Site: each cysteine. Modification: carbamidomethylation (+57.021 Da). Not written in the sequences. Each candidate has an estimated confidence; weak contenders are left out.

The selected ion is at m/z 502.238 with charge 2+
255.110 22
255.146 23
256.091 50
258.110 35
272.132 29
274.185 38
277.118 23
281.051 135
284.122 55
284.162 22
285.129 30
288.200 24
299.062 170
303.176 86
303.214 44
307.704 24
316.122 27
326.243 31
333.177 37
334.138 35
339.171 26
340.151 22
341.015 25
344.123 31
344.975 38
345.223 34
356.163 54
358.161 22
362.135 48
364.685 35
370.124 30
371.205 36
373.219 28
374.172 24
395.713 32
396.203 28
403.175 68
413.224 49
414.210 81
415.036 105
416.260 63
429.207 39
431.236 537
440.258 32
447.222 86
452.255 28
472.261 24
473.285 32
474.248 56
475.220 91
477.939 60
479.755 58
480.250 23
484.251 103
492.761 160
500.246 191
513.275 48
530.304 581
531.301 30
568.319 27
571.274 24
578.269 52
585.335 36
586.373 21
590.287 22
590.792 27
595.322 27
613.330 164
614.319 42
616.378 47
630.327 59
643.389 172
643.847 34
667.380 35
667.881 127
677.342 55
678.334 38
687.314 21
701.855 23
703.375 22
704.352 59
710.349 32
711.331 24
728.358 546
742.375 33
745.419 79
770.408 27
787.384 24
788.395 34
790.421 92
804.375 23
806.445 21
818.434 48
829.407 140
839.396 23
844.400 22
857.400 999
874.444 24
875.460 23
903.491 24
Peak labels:
b2-17: 255.11
y3-18: 258.11
b2: 272.13
int. ELD-18: 340.15
int. ELD: 358.16
b6^2+: 364.69
b3: 371.21
b7^2+: 429.21
b4: 500.25
a5: 585.34
b5-18: 595.32
b5: 613.33
b6-18: 710.35
b6-17: 711.33
b6: 728.36
a7: 829.41
b7-18: 839.40
b7: 857.40
Candidate: DRVELDEAG 95%
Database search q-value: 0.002; Measured neutral mass: 1002.461 Da; Cleavage: one end was not made by the enzyme

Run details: Sample source (organism): Myxococcus xanthus DK 1622. Sample conditions: strain: DK1622 background; material: cells. enzyme=trypsin. Fragmentation by HCD; spectra measured on Orbitrap Exploris 480.